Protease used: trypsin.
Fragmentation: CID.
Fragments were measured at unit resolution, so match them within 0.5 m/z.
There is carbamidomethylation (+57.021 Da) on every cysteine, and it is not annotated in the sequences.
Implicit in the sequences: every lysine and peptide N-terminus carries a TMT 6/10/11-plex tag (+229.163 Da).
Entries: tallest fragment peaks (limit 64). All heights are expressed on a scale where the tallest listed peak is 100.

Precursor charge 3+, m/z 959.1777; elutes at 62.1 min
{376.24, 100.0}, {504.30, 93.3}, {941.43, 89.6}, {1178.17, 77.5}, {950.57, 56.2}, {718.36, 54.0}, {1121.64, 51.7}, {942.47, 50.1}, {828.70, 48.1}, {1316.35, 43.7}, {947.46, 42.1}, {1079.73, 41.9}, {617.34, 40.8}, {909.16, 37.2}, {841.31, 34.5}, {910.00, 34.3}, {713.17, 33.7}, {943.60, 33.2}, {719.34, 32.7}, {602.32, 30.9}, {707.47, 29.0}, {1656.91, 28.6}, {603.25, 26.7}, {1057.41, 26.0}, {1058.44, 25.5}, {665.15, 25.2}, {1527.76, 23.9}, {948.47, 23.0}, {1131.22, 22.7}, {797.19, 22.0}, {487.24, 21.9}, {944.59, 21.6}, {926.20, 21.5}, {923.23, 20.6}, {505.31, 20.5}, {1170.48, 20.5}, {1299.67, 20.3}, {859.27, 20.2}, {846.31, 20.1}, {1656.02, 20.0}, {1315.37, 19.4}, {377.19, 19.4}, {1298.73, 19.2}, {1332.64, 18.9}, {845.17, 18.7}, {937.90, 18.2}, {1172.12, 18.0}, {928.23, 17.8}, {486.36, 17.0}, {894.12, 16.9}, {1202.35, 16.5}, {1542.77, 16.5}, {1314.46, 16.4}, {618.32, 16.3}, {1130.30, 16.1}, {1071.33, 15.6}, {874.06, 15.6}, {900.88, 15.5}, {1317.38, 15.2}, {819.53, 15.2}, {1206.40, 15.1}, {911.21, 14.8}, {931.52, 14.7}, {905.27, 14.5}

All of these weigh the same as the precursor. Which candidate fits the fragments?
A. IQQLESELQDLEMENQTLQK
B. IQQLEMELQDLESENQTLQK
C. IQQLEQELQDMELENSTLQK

Best fit: A
Ion matches (b and y): 12 for A, 6 for B and 5 for C.

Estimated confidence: confident
Interpreted peaks: y1 at 376.24 | y2 at 504.30 | y3 at 617.34 | y4 at 718.36 | y5 at 846.31 | b5 at 841.31 | b7 at 1057.41 | b8 at 1170.48 | b9 at 1298.73 | b10^2 at 707.47 | b12^2 at 828.70 | b13^2 at 894.12 | b16^2 at 1079.73 | y2-NH3 at 487.24 | y9-NH3 at 1332.64 | y13-H2O^2 at 900.88 | b12-H2O^2 at 819.53 | y1 M+1 at 377.19 | y2 M+1 at 505.31 | y3 M+1 at 618.32 | y4 M+1 at 719.34